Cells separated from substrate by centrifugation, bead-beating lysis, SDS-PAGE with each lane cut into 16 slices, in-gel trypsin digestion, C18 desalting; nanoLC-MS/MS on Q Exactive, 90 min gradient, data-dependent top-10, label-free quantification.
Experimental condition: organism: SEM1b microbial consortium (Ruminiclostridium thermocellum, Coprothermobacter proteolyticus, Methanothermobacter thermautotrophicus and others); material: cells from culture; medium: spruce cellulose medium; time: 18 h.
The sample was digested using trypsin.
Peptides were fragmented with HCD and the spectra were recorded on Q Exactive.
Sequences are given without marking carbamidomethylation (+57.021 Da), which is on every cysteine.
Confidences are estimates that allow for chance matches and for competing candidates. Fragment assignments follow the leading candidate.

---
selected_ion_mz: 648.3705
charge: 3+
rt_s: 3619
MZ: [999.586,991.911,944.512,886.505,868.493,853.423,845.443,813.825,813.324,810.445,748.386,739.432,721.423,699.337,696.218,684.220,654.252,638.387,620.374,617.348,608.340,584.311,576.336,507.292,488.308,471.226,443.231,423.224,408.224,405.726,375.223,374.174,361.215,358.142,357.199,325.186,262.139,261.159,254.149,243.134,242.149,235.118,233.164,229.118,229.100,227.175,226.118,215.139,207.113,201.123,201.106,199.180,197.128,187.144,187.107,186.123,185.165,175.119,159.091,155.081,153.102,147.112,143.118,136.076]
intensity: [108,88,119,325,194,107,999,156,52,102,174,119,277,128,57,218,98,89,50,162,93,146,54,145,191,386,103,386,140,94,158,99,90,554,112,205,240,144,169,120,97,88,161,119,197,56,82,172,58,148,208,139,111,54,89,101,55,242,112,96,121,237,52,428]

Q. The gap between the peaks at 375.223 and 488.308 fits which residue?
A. The residue mass of leucine or isoleucine (L/I) is 113.084, which matches the gap of 113.085.

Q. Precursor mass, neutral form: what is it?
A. 1942.090 Da [(m/z − 1.00728) × 3].

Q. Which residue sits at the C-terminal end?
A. Residue: lysine (K).

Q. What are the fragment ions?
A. 147.112 (y1), 254.149 (internal PGV), 262.139 (y2), 325.186 (internal PGVA), 358.142 (internal PME), 374.174 (internal MEL), 375.223 (y3), 423.224 (y7++), 471.226 (internal PMEL), 488.308 (y4), 584.311 (internal PMELL), 617.348 (y5), 620.374 (b7-H2O), 638.387 (b7), 699.337 (internal PMELLD), 721.423 (b8-H2O), 739.432 (b8), 748.386 (y6), 845.443 (y7), 868.493 (b9-H2O), 886.505 (b9), 944.512 (y8), 999.586 (b10)

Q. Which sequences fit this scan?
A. LPGVATVTFLVPMELLDK, probability 99%

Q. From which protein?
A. Acetamidase/formamidase (COPRO5265_0613, B5Y871, Coprothermobacter proteolyticus), residues 405 to 422.

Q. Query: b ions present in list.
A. b7, b8, b9 and b10.